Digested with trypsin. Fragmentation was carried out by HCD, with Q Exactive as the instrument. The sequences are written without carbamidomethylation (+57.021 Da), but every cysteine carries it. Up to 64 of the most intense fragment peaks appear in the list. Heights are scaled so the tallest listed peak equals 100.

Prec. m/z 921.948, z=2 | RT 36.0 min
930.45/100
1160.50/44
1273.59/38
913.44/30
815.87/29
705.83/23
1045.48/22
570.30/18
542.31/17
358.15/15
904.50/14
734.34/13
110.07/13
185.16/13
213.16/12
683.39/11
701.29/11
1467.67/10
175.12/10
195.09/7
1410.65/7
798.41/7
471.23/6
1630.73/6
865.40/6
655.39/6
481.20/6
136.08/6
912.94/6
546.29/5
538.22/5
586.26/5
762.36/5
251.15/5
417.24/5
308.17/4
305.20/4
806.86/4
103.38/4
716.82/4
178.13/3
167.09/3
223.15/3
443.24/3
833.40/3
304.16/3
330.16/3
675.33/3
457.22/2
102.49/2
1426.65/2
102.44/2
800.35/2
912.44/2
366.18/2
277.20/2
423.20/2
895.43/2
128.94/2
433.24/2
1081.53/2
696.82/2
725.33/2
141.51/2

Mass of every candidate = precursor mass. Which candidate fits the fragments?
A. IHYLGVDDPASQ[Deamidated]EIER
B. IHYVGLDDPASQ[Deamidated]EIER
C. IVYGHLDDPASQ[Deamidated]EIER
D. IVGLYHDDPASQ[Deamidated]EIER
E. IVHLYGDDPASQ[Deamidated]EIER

C, namely IVYGHLDDPASQ[Deamidated]EIER.

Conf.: 0.99
Assigned peaks: 110.07 H immonium, 136.08 Y immonium, 167.09 int GH-CO, 175.12 y1, 185.16 a2, 195.09 int GH, 213.16 b2, 223.15 int HL-CO, 251.15 int HL, 304.16 y2, 308.17 int GHL, 358.15 int YGH, 366.18 int HLD, 417.24 y3, 423.20 int GHLD, 433.24 b4, 457.22 b8++, 471.23 int YGHL, 481.20 int HLDD, 542.31 a5, 546.29 y4, 570.30 b5, 655.39 a6, 675.33 y5, 683.39 b6, 696.82 y12-H2O++, 705.83 y12++, 725.33 y13-H2O++, 734.34 y13++, 762.36 y6, 798.41 b7, 806.86 y14-H2O++, 815.87 y14++, 833.40 y7, 865.40 y15++, 895.43 b8-H2O, 912.44 y8-H2O, 912.94 prec-H2O++, 913.44 b8, 930.45 y8, 1045.48 y9, 1081.53 b10, 1160.50 y10, 1273.59 y11, 1410.65 y12, 1426.65 b13, 1467.67 y13, 1630.73 y14